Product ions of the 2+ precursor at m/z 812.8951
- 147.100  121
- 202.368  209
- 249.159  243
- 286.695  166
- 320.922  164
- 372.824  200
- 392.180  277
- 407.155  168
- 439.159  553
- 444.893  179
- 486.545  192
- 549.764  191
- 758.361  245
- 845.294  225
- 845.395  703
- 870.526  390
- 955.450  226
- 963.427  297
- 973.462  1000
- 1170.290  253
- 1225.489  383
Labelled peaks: a2 = 249.159, b3 = 392.180, y6 = 758.361, y7 = 845.395, y8-H2O = 955.450, y8 = 973.462
Assignment: LYDFLQSPEDLER
ID confidence: 90%
PTMs: none; Molecular formula: C73H109N17O25; Calculated monoisotopic mass: 1623.7781 Da; Backbone bonds with an ion: 4 of 12; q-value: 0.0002; Observed mass: 1623.776 Da

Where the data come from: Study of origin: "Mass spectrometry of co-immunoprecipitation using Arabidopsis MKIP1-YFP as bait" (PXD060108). Taxon: Arabidopsis thaliana. The sample: strain: Col-0; extract: anti-YFP co-immunoprecipitate. Proteins were cut into peptides with trypsin. Note that the instrument was Q Exactive. Where isotope peaks gave a fragment's charge, it was converted to its singly charged m/z.